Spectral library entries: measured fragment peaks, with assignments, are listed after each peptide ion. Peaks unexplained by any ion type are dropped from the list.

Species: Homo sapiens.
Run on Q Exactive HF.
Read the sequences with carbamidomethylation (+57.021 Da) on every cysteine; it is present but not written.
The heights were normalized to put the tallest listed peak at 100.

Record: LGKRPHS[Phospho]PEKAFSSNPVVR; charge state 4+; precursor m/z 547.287
102.056	4% imm(E)
110.072	4% imm(H)
112.088	4% imm(R-NH3)
120.081	30% imm(F)
169.133	5% int PV-CO
175.119	25% y(1)
197.129	8% int PV
235.658	33% y(4)++
257.161	4% y(2)-NH3
274.188	14% y(2)
373.257	14% y(3)
427.317	5% a(4)
455.307	5% b(4)
470.309	100% y(4)
584.352	12% y(5)
632.317	5% b(11)-H2O++
665.870	7% y(12)++
671.388	5% y(6)
689.426	8% b(6)
758.426	6% y(7)
809.928	8% b(15)-H3PO4++
905.487	6% y(8)
Confidence: 99%

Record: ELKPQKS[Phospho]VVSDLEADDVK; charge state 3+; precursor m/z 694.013
101.071	8% imm(Q)
102.055	15% a(1)
129.103	100% y(1)-H2O
130.087	10% y(1)-NH3
147.113	20% y(1)
215.139	15% a(2)
243.134	9% b(2)
246.182	17% y(2)
354.213	17% int KPQ
446.765	6% b(8)-H3PO4++
451.255	6% b(4)-NH3
476.236	6% y(4)
547.274	17% y(5)
661.357	7% parent-H3PO4+++
676.315	10% y(6)
706.427	8% b(6)-H2O
789.399	8% y(7)
806.414	13% y(15)-H3PO4++
855.403	8% y(15)++
904.426	9% y(8)
991.463	33% y(9)
Confidence: 98%